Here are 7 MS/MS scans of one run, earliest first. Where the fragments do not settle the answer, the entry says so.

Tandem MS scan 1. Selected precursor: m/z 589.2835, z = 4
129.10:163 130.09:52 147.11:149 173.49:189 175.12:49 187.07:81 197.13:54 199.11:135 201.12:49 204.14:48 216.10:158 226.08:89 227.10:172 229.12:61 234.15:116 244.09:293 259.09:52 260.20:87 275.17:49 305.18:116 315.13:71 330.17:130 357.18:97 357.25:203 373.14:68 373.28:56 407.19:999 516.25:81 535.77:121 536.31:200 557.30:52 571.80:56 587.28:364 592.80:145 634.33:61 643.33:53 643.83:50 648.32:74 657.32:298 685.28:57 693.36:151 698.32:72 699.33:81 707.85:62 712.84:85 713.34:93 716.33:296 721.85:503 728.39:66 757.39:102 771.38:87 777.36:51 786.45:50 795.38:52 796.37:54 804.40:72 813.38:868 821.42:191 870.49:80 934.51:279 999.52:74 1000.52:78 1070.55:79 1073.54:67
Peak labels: y1 +K 147.11 | y2 +G 204.14 | y3 +A 275.17 | y6 +N[Ammonia-loss]GS 516.25 | y7 +A 587.28 | y8 +E 716.33 | y9 +P 813.38 | y9(2+) 407.19 | b2(2+) +KK 129.10 | b7 757.39 | b9 +LE 999.52 | b10 +A 1070.55 | b10(2+) 535.77 | b12(2+) +GG 592.80 | b13(2+) +E 657.32 | b14(2+) +E 721.85 | b15(2+) +V 771.38 | y1-NH3 130.09 | y8-H2O 698.32 | y9-H2O 795.38 | b13-H2O(2+) 648.32 | b14-H2O(2+) 712.84 | b14-NH3(2+) 713.34 | internal AD 187.07 | internal VP 197.13 | internal PE-CO 199.11 | internal DL-CO 201.12 | internal GSA 216.10 | internal AN[Ammonia-loss]G 226.08 | internal PE 227.10 | internal DL 229.12 | internal GGE 244.09 | internal EE 259.09 | internal GQE 315.13 | internal GGEE 373.14 | b9 13C 1000.52
Match: KKGQEADLEAGGEEVPEAN[Ammonia-loss]GSAGK, 0.70

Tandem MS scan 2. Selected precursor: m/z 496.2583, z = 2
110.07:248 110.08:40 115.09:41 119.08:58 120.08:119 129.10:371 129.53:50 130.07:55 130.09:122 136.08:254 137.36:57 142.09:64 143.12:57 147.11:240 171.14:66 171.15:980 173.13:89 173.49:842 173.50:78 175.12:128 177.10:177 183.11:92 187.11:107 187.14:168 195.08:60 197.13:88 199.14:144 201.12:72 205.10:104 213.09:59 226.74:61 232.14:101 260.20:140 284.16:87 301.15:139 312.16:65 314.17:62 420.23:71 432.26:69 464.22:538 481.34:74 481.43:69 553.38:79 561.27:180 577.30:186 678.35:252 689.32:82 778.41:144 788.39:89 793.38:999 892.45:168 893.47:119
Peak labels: y1 +K 147.11 | y3 +D[Dehydrated]G 301.15 | y4 +Y 464.22 | y5 +L 577.30 | y6 +T 678.35 | y7 +D 793.38 | y8 +V 892.45 | b2 +VV 199.14 | b3 +D 314.17 | b7 788.39 | y1-H2O 129.10 | y1-NH3 130.09 | y2-NH3 187.11 | a2 171.15 | imm Y 136.08
Match: VVDTLYD[Dehydrated]GK, 0.90

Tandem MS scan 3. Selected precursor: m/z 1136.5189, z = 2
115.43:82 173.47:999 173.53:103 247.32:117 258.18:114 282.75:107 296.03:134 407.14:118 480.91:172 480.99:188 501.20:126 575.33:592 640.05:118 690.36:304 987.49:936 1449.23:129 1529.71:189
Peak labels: y6 575.33 | y7 +N[Deamidated] 690.36 | y10 +PEA 987.49 | y16 1529.71 | b5 501.20
Match: GQEADLEAGGEEVPEAN[Deamidated]GSAGKR, 0.60

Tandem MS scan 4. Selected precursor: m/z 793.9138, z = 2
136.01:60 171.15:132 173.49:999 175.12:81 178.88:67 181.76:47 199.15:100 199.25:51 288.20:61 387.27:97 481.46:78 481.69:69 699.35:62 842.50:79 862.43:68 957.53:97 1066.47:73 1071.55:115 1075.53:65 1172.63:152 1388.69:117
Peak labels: y1 +R 175.12 | y2 +L 288.20 | y3 +V 387.27 | y5 +TK[Biotin] 842.50 | y6 +D 957.53 | y7 +N 1071.55 | y8 +T 1172.63 | y10 +SE 1388.69 | b2 +VV 199.15 | a2 171.15
Match: VVSETNDTK[Biotin]VLR, 0.90

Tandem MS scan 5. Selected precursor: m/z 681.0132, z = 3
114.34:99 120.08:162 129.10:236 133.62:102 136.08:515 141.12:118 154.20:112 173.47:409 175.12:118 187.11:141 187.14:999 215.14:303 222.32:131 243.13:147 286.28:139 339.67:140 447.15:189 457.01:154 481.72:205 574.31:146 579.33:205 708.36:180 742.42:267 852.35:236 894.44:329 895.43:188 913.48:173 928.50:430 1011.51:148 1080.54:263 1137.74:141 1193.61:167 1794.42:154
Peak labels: y1 +R 175.12 | y5 579.33 | y6 +E 708.36 | y8 +AD 894.44 | y9 +K[Carboxymethyl] 1080.54 | y10 +L 1193.61 | b2 +TI 215.14 | b10(2+) 574.31 | a2 187.14 | imm F 120.08 | imm Y 136.08
Match: TIAQDYGVLK[Carboxymethyl]ADEGISFR, 0.40

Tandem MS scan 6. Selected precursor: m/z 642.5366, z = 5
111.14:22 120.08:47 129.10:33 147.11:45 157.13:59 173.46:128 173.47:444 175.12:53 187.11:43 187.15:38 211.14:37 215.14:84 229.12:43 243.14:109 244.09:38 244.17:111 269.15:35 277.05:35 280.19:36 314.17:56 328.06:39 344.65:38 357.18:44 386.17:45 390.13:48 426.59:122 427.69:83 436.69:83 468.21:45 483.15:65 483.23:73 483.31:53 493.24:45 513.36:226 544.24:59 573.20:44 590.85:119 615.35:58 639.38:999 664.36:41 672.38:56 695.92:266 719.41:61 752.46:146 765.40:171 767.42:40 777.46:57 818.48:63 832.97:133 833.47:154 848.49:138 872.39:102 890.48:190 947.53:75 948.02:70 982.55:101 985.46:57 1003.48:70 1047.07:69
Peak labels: y1 +R 175.12 | y4 +KPL 513.36 | y10(2+) 590.85 | y11(2+) +P 639.38 | y11(3+) 426.59 | y12(2+) +L 695.92 | y13(2+) +I 752.46 | y14(2+) +C[Carboxymethyl] 832.97 | y15(2+) +D 890.48 | y17(2+) +AL 982.55 | y18(2+) +E 1047.07 | b5 544.24 | b7(2+) +SG 344.65 | b10 +TTL 1003.48 | b8-H2O(2+) 386.17 | b9-H2O 872.39 | b9-H2O(2+) 436.69 | b10-H2O 985.46 | b10-H2O(2+) 493.24 | internal TL-CO 187.15 | internal LP 211.14 | internal TL 215.14 | internal LD 229.12 | internal LE 243.14 | internal DC[Carboxymethyl] 277.05 | internal LEA 314.17 | internal LDC[Carboxymethyl] 390.13 | y14(2+) 13C 833.47
Match: K[Carboxymethyl]DGNASGTTLLEALDC[Carboxymethyl]ILPPTRPTDKPLR, 0.40

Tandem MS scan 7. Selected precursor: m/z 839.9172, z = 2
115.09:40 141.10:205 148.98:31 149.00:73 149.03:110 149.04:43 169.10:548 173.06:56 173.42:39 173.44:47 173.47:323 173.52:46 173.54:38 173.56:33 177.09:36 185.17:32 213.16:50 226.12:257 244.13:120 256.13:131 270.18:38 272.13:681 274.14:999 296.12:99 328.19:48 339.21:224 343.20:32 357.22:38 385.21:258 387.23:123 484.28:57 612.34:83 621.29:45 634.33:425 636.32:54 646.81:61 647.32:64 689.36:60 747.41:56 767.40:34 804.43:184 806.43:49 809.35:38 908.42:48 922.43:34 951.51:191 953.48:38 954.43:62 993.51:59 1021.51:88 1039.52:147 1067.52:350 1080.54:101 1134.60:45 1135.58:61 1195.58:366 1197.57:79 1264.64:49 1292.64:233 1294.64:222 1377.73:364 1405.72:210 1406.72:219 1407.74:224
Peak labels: -
Match: unassigned

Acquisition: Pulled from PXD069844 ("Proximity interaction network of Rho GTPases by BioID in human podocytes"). The material is from Homo sapiens. The sample: material: immortalized podocytes, streptavidin pulldown; treatment: BioID bait Rac1; genotype: wild type. Protease: trypsin. Acquisition instrument: Orbitrap Fusion.